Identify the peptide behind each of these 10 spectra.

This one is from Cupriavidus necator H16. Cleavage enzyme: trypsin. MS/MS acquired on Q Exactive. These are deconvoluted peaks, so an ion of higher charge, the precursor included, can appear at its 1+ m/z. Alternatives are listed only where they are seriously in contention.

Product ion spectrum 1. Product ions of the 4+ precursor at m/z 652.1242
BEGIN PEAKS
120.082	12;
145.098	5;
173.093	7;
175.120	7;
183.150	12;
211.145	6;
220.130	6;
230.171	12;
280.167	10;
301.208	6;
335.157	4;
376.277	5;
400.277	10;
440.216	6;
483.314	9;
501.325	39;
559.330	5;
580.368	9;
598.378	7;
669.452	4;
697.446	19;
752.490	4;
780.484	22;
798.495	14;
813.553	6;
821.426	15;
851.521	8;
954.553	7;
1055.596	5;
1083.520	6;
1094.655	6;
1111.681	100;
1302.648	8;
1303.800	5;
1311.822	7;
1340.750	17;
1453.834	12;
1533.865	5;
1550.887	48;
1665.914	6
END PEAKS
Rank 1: (tmt)-AVTPVTAADPLNDPNSPLAK(tmt)R, secure, 99%
Elemental formula: C109[13C]8H195N29[15N]2O35 | Mass error: +1.4 ppm
Explained peaks:
  1111.681 y8
  1550.887 y12
  501.325 b3
  780.484 b6-H2O
  697.446 b5
  1340.750 y10
  798.495 b6
  230.171 cleaved tag
  183.150 int(PL-CO)
  1453.834 y11
  400.277 b2
  483.314 b3-H2O
  580.368 b4-H2O
  851.521 b7-H2O
  175.120 y1
  173.093 int(TA)
  598.378 b4
  1094.655 y8-NH3
  301.208 b1
  211.145 int(PL)
  440.216 int(DPLN)
  1665.914 y13
  813.553 y5
  1055.596 b9
  145.098 int(TA-CO)
  1533.865 y12-NH3
  669.452 a5

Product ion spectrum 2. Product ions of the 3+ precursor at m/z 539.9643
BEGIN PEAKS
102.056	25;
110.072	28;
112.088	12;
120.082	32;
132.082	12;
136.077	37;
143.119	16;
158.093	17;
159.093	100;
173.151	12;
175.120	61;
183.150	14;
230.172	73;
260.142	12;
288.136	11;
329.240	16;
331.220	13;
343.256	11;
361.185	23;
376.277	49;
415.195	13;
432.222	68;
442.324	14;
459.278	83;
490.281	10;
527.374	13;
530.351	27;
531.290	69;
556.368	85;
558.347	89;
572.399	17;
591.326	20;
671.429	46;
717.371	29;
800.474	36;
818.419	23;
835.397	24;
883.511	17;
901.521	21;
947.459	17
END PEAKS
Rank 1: (tmt)-TQVLETWVAGER, secure, 99%
Elemental formula: C69[13C]4H117N18[15N]O22 | Mass error: -0.9 ppm
Explained peaks:
  159.093 imm(W)
  558.347 b3
  459.278 b2
  230.172 cleaved tag
  531.290 y5
  432.222 y4
  175.120 y1
  671.429 b4
  800.474 b5
  717.371 y6
  530.351 a3
  102.056 imm(E)
  361.185 y3
  818.419 y7
  901.521 b6
  883.511 b6-H2O
  158.093 y1-NH3
  947.459 y8
  415.195 y4-NH3
  331.220 b1
  260.142 int(TW-CO)
  112.088 imm(R-NH3)
  288.136 int(TW)

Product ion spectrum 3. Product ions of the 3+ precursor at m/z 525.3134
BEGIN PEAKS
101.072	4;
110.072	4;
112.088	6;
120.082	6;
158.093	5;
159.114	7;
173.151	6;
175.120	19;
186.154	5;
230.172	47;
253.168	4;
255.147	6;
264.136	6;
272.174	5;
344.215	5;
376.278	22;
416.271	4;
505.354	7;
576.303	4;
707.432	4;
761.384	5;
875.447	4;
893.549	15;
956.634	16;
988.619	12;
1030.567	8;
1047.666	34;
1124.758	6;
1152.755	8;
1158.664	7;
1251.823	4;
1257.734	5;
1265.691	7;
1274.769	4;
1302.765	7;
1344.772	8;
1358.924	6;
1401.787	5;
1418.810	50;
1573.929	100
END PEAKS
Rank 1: (tmt)-SVC(cam)GQALK(tmt)PR, probable, 90%
Elemental formula: C62[13C]8H122N18[15N]2O18S | Mass error: +0.5 ppm
Explained peaks:
  1573.929 parent
  230.172 cleaved tag
  175.120 y1
  1158.664 y8
  1302.765 b8
  255.147 y2-NH3
  112.088 imm(R-NH3)
  1257.734 y9
  272.174 y2
  158.093 y1-NH3
  761.384 b5
  416.271 b2
  1274.769 a8
  576.303 b3
  101.072 imm(Q)

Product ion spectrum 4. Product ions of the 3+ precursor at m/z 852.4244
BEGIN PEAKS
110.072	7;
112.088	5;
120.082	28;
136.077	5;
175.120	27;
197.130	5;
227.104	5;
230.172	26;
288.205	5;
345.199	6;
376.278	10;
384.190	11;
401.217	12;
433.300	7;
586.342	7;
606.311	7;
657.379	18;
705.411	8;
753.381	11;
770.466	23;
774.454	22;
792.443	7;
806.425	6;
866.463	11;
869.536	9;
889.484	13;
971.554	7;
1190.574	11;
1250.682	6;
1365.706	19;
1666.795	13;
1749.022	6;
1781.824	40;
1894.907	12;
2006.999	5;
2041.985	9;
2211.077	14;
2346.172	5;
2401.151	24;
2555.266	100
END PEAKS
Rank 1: (tmt)-DGFGFLIRDDGEDDIFLPER, secure, 99%
Elemental formula: C112[13C]4H172N27[15N]O37 | Mass error: -1.1 ppm
Explained peaks:
  2555.266 parent
  1781.824 b14
  120.082 imm(F)
  175.120 y1
  230.172 cleaved tag
  774.454 y6
  1365.706 b10
  2211.077 y19
  1666.795 b13
  889.484 y7
  401.217 y3
  1894.907 b15
  384.190 y3-NH3
  1190.574 y10
  866.463 b6
  753.381 b5
  2041.985 b16
  606.311 b4
  345.199 b1
  1250.682 b9
  227.104 int(PE)
  112.088 imm(R-NH3)
  2006.999 y17

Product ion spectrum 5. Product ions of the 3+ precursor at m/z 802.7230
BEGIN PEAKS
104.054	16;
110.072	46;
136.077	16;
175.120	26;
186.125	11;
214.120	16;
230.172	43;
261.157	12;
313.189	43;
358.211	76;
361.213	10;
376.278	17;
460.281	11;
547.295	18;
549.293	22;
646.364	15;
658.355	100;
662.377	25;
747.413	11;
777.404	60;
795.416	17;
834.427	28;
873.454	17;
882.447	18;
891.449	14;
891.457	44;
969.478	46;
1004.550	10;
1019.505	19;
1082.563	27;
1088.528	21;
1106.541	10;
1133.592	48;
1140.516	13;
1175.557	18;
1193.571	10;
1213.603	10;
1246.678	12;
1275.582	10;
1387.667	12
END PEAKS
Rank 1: (tmt)-MSTLDGGQSSMLSSHPGSLER, secure, 99%
Elemental formula: C95[13C]4H165N28[15N]O36S2 | Mass error: -1.9 ppm
Explained peaks:
  658.355 y6
  777.404 b5
  110.072 imm(H)
  969.478 y9
  230.172 cleaved tag
  834.427 b6
  1082.563 y10
  175.120 y1
  662.377 b4
  549.293 b3
  1088.528 b9-H2O
  1019.505 b8
  882.447 y8
  1175.557 b10-H2O
  795.416 y7
  104.054 imm(M)
  891.449 b7
  1387.667 y13
  1193.571 b10
  1106.541 b9
  361.213 b1
  1213.603 y11

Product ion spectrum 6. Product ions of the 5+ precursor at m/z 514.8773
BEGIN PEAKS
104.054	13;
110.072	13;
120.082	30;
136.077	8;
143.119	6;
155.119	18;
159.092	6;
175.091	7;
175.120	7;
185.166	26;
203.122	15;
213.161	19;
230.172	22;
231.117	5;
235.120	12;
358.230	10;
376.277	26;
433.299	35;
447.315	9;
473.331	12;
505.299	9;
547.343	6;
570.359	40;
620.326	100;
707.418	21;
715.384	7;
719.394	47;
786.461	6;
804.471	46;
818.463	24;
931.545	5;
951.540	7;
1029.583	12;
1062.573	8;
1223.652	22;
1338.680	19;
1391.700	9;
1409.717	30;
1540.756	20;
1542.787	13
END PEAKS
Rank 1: (tmt)-GAFDVVIVMADGSQFPHHGK(tmt), secure, 99%
Elemental formula: C111[13C]8H182N28[15N]2O31S | Mass error: -0.6 ppm
Explained peaks:
  620.326 b4
  719.394 b5
  804.471 y5
  570.359 y3
  433.299 y2
  120.082 imm(F)
  1409.717 y11
  185.166 int(VI-CO)
  376.277 y1
  818.463 b6
  230.172 cleaved tag
  1223.652 y9
  707.418 y4
  1540.756 y12
  1338.680 y10
  213.161 int(VI)
  203.122 int(VM-CO)
  110.072 imm(H)
  104.054 imm(M)
  235.120 int(PH)
  358.230 b2
  505.299 b3
  1391.700 y11-H2O
  1062.573 y7-NH3
  951.540 y6
  231.117 int(VM)
  931.545 b7

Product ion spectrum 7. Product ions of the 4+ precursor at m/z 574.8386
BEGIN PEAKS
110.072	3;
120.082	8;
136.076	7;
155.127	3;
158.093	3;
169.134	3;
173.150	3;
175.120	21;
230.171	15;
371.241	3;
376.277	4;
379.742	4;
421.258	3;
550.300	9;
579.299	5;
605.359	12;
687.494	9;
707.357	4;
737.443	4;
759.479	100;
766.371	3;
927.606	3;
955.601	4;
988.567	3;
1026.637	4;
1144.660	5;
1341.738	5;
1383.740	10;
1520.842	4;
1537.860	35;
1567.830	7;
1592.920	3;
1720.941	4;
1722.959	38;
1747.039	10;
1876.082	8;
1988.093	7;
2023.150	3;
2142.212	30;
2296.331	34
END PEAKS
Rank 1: (tmt)-K(tmt)GDPVAFK(tmt)TDEFVR, secure, 99%
Elemental formula: C97[13C]12H173N22[15N]3O28 | Mass error: +2.5 ppm
Explained peaks:
  759.479 b3
  1537.860 y11
  2296.331 parent
  175.120 y1
  230.171 cleaved tag
  1747.039 b10
  550.300 y4
  120.082 imm(F)
  1876.082 b11
  1341.738 y9
  955.601 b5
  1026.637 b6
  1520.842 y11-NH3
  2023.150 b12
  421.258 y3
  927.606 a5
  371.241 b3-H2O^2
  158.093 y1-NH3
  766.371 y6

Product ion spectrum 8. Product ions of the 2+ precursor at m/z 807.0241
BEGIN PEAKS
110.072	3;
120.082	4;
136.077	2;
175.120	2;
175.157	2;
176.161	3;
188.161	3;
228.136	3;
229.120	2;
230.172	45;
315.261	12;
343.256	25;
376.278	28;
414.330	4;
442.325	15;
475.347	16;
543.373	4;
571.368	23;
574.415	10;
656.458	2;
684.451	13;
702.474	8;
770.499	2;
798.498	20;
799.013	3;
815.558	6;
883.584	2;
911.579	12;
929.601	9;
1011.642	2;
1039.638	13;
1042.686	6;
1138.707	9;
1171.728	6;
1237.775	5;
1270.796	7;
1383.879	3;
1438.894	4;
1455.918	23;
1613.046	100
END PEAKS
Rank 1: (tmt)-LVELNLQVVK(tmt), secure, 99%
Elemental formula: C69[13C]8H135N15[15N]2O19 | Mass error: +0.4 ppm
Explained peaks:
  1613.046 parent
  230.172 cleaved tag
  376.278 y1
  343.256 b1
  571.368 b3
  798.498 b5
  475.347 y2
  442.325 b2
  684.451 b4
  1039.638 b7
  315.261 a1
  911.579 b6
  574.415 y3
  1138.707 b8
  929.601 y6
  702.474 y4
  1270.796 y9
  1171.728 y8
  1042.686 y7
  815.558 y5
  1237.775 b9
  414.330 a2
  543.373 a3
  228.136 int(LN)
  883.584 a6
  1011.642 a7
  229.120 int(VE)
  770.499 a5
  656.458 a4

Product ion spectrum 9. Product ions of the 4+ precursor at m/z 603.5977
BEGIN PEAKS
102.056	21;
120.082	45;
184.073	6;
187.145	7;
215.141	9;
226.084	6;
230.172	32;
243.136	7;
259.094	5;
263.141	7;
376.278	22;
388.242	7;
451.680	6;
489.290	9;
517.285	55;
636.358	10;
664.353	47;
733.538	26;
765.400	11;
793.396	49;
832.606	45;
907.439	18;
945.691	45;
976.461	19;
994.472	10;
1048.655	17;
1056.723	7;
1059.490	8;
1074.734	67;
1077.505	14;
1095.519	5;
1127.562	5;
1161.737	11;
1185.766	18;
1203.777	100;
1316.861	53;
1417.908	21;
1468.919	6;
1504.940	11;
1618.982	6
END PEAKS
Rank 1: (tmt)-GTEFENSTLEEIVK(tmt)K(tmt), secure, 99%
Elemental formula: C99[13C]12H182N21[15N]3O34 | Mass error: +2.2 ppm
Explained peaks:
  1203.777 y6
  1074.734 y5
  517.285 b3
  1316.861 y7
  793.396 b5
  664.353 b4
  832.606 y3
  945.691 y4
  120.082 imm(F)
  230.172 cleaved tag
  733.538 y2
  376.278 y1
  102.056 imm(E)
  1417.908 y8
  976.461 b7-H2O
  907.439 b6
  1185.766 y6-H2O
  1077.505 b8-H2O
  1504.940 y9
  765.400 a5
  636.358 a4
  994.472 b7
  489.290 a3
  215.141 int(TL)
  1056.723 y5-H2O
  187.145 int(TL-CO)
  243.136 int(LE)
  388.242 b2
  1618.982 y10
  259.094 int(EE)
  1095.519 b8

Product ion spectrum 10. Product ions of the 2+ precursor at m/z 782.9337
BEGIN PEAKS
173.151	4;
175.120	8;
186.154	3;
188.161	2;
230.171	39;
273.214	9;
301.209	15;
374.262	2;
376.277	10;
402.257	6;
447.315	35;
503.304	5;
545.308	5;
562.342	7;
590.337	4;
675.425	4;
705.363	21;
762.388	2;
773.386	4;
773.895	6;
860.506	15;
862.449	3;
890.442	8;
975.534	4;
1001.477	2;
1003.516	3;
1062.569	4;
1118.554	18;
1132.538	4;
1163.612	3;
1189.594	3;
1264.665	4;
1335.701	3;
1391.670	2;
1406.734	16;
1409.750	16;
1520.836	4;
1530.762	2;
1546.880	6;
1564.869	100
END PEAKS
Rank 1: (tmt)-ATTSDGQLDAK(tmt), secure, 99%
Elemental formula: C60[13C]8H115N15[15N]2O24 | Mass error: +1.2 ppm
Explained peaks:
  1564.869 parent
  230.171 cleaved tag
  447.315 y2
  705.363 b5
  1118.554 b9
  860.506 y6
  301.209 b1
  376.277 y1
  273.214 a1
  890.442 b7
  562.342 y3
  402.257 b2
  503.304 b3
  675.425 y4
  1264.665 y10
  590.337 b4
  1062.569 y8
  975.534 y7
  862.449 a7
  1163.612 y9
  1189.594 b10
  762.388 b6
  374.262 a2